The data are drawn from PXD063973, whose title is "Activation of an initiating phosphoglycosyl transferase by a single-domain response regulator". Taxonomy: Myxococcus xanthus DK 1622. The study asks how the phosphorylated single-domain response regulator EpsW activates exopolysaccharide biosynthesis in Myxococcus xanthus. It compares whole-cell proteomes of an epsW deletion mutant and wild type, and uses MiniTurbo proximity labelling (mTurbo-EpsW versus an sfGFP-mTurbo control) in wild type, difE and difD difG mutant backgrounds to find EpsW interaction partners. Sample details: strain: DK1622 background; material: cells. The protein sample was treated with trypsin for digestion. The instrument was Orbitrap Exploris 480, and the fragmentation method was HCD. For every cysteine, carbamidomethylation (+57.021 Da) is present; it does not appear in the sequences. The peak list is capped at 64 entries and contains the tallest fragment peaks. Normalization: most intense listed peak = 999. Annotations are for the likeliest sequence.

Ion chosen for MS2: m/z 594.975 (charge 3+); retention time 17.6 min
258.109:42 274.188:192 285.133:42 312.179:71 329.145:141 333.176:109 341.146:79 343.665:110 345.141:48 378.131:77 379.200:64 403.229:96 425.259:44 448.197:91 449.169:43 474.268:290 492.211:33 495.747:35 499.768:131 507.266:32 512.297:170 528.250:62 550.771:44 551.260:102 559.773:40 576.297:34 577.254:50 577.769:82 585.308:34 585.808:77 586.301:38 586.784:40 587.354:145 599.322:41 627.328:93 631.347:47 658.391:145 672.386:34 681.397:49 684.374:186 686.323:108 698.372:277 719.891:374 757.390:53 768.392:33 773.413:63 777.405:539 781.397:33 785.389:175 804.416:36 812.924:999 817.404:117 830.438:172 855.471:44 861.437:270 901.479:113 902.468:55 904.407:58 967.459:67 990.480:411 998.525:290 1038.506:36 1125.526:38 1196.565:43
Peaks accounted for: y16++ 812.924; y15++ 777.405; y14++ 719.891; y10 998.525; y4 474.268; y13++ 684.374; b8 785.389; y8 830.438; y6 658.391; y5 587.354; internal AADA 329.145; y10++ 499.768; y9 901.479; b7++ 343.665; b7 686.323; y3 403.229; internal PAGD 341.146; y7 773.413; a8 757.390; b4 345.141; b13 1196.565; internal AAD 258.109; b12 1125.526; y16-NH3++ 804.416
Proposed peptide: SAADANRVPAGDALAVER
Assignment confidence: confident
Elemental formula: C73H123N25O27
Share of listed intensity explained: 57%
Bond coverage: 13 of 17
Source protein: Methylenetetrahydrofolate--tRNA-(uracil-5-)-methyltransferase TrmFO (trmFO, Q9S449)
Organism: Myxococcus xanthus